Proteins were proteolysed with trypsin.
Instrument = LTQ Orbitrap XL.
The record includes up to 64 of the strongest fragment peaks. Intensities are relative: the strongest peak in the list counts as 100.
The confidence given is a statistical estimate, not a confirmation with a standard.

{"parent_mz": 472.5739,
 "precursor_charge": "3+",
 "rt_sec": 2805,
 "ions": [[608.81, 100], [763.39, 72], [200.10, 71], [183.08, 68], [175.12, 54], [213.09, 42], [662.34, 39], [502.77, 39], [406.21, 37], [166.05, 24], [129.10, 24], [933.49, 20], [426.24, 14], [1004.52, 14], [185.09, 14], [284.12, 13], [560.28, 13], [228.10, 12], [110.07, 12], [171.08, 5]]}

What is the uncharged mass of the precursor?
1414.700 Da, calculated as (m/z − 1.00728) × 3.

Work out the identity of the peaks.
175.12 y1, 662.34 y6, 763.39 y7, 933.49 y9, 1004.52 y10, 502.77 y10^2, 560.28 y11^2, 608.81 y12^2, 406.21 y12^3, 200.10 b2, 183.08 b2-17, 185.09 internal PD-28, 213.09 internal PD, 284.12 internal PDA

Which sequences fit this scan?
AQPDAGLTGC(cam)AAKR (confidence 99%)